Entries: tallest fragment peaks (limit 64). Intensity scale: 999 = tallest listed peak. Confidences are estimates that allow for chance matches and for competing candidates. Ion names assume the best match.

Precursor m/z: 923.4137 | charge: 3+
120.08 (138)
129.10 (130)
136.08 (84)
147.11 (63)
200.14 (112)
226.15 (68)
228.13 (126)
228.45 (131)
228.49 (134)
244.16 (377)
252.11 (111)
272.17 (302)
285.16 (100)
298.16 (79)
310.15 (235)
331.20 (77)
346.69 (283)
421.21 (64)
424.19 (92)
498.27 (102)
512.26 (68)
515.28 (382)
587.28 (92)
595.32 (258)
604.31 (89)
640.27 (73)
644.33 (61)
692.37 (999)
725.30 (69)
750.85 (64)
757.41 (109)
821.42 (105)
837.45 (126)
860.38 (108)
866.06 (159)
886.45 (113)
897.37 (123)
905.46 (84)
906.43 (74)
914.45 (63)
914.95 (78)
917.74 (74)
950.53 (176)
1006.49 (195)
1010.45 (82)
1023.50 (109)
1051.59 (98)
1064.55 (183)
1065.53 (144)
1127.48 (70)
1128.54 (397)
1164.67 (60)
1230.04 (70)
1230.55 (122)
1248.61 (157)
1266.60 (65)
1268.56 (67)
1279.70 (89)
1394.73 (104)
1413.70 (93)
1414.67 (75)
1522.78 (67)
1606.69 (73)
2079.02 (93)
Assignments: imm F 120.08 | y1-H2O 129.10 | y1 147.11 | y2-H2O 226.15 | y2 244.16 | b3 310.15 | y3 331.20 | b4 424.19 | y9++ 512.26 | y5 515.28 | b6 640.27 | y6 644.33 | y13++ 750.85 | y7 757.41 | y23+++ 866.06 | y8 886.45 | b9 897.37 | parent-NH3+++ 917.74 | b10 1010.45 | y9 1023.50 | b20++ 1127.48 | y22++ 1230.04 | y22++ 13C 1230.55 | y11 1266.60
Suggested sequence: TAHNSEAADLEESFNEHELEPSSPK, 0.99
Modifications: none
Intensity explained: 33%
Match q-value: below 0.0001
Protein match: Isoform 2 of PHD finger protein 6 (PHF6, Q8IWS0-2)
Location: 134-158
Protein's organism: Homo sapiens
Measured neutral mass: 2767.219 Da
Residues the ladder does not order: T1-A2, S5-E6, A7-D9, S13-F14, N15-E16, P21-S22

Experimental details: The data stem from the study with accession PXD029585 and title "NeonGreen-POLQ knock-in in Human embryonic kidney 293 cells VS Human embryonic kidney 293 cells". The sample was prepared from Homo sapiens. Experimental condition: strain: HEK-293T; material: nuclear extract; extract: mNeonGreen-Trap immunoprecipitation. The proteins were cleaved with trypsin. Recorded with HCD fragmentation (instrument: Orbitrap Exploris 480).